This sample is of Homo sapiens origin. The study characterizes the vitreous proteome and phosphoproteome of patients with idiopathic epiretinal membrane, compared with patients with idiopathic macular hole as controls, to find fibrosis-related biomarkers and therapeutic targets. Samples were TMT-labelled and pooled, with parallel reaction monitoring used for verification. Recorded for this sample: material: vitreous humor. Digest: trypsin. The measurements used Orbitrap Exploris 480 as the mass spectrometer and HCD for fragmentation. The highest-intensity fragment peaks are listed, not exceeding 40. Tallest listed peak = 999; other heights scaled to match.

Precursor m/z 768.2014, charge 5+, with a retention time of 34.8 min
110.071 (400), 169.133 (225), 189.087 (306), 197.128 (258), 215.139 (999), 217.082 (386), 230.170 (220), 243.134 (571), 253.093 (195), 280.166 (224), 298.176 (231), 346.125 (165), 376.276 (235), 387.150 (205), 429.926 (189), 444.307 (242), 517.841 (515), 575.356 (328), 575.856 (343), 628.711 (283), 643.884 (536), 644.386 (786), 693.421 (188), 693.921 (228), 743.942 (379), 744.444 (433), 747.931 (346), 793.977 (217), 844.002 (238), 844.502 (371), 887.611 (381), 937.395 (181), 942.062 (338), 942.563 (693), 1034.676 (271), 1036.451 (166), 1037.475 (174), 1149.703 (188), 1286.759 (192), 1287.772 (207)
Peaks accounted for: 215.139 a2 | 644.386 y7^2+ 13C | 942.563 y13^2+ 13C | 243.134 b2 | 643.884 y7^2+ | 517.841 y5^2+ | 744.444 y9^2+ 13C | 110.071 H immonium | 217.082 internal-ES | 887.611 y4 | 743.942 y9^2+ | 844.502 y11^2+ 13C | 575.856 y6^2+ 13C | 942.062 y13^2+ | 575.356 y6^2+ | 189.087 internal-ES-28 | 1034.676 y5 | 197.128 internal-VP | 444.307 y4^2+ | 844.002 y11^2+ | 376.276 y1 | 298.176 internal-PVT | 693.921 y8^2+ 13C | 169.133 internal-VP-28 | 280.166 internal-PVT-18 | 230.170 whole tag | 1287.772 y7 13C | 253.093 internal-HD | 1286.759 y7 | 1149.703 y6 | 693.421 y8^2+ | 346.125 internal-ESE
Hits: {"LESEETMVLEAHDAQGDVPVTVTVHDFPGK(+229.16)K(+229.16)": "90%"}
Share of listed intensity explained: 86%
Source protein: Complement C3 (C3, P01024)
Protein positions: 36-66
Organism: Homo sapiens
Precursor neutral mass: 3835.971 Da
Residues whose order the peaks leave open: L1-E2, S3-V18, P19-V20, T21-V22, P28-K30